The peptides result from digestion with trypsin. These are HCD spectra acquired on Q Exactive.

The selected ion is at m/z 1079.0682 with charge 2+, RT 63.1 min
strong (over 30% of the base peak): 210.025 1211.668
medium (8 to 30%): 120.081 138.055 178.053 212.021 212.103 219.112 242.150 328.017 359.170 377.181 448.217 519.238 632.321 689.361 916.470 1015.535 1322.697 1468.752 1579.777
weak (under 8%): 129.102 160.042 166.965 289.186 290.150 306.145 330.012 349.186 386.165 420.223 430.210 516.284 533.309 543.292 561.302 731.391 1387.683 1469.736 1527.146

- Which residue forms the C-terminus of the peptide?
  Lysine, K.

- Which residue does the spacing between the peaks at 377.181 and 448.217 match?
  The match is alanine (A): gap 71.036, residue mass 71.037.

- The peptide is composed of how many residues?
  The peptide is 21 residues long.

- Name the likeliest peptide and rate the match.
  ASAFALQEQPVVNAVIDDAAK
Probability: 99%

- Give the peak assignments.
  120.081 [immonium F], 129.102 [y1-H2O], 212.103 [b3-H2O], 219.112 [int(AF)], 242.150 [int(LQ)], 289.186 [y3], 290.150 [int(AFA)], 306.145 [int(SAF)], 349.186 [a4], 359.170 [b4-H2O], 377.181 [b4], 386.165 [int(QEQ)], 420.223 [a5], 430.210 [b5-H2O], 448.217 [b5], 519.238 [y5], 533.309 [a6], 543.292 [b6-H2O], 561.302 [b6], 632.321 [y6], 689.361 [b7], 731.391 [y7], 916.470 [y9], 1015.535 [y10], 1211.668 [y12], 1322.697 [y13-NH3], 1468.752 [y14], 1579.777 [y15-NH3]

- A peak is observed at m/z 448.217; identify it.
  Peak m/z 448.217 -> b5: the first 5 residues (ASAFA), charge 1+.

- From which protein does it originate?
  Dihydrolipoyllysine-residue succinyltransferase component of 2-oxoglutarate dehydrogenase complex, mitochondrial (DLST, A0ABI8ACZ6), residues 293 to 313.

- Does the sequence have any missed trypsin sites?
  None were missed.